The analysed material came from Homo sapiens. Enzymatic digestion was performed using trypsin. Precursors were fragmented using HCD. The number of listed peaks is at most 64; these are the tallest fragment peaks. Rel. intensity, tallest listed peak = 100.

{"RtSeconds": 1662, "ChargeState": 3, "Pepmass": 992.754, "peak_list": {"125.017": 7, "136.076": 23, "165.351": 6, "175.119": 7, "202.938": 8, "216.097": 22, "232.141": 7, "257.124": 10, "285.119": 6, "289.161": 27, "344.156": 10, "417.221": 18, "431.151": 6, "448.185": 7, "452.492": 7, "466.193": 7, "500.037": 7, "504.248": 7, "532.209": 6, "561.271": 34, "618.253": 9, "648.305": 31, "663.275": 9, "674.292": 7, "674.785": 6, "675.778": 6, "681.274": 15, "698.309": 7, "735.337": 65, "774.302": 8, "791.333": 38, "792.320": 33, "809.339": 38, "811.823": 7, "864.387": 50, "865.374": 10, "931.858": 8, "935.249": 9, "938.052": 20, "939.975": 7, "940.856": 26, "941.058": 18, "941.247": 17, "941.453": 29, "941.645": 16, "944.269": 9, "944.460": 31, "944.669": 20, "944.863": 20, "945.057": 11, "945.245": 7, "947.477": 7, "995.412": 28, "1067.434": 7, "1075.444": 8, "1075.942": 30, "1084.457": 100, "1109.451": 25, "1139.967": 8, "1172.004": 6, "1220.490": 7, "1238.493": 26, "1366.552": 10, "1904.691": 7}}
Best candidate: QSSYSQQPYNNQGQQQ(deam)NMESSGSQGGR - 80%; alternatively QSSYSQQPYNNQGQQ(deam)QNMESSGSQGGR - 5%
From protein: TATA-binding protein-associated factor 2N (TAF15, Q92804); Protein positions: 75-101; Organism: Homo sapiens; Observed mass: 2975.240 Da
Ion assignments (first sequence):
  175.119 y1
  232.141 y2
  289.161 y3
  417.221 y4
  504.248 y5
  561.271 y6
  648.305 y7
  735.337 y8
  864.387 y9
  995.412 y10
  1109.451 y11
  1238.493 y12
  1366.552 y13
  1084.457 y20++
  216.097 b2
  466.193 b4
  681.274 b6
  809.339 b7
  1220.490 y12-H2O
  674.785 y13-H2O++
  1075.444 y20-H2O++
  1075.942 y20-NH3++
  1139.967 y21-NH3++
  285.119 b3-H2O
  448.185 b4-H2O
  663.275 b6-H2O
  791.333 b7-H2O
  792.320 b7-NH3
  257.124 internal-QQ
  344.156 internal-SQQ
  674.292 internal-PYNNQG
  136.076 Y immonium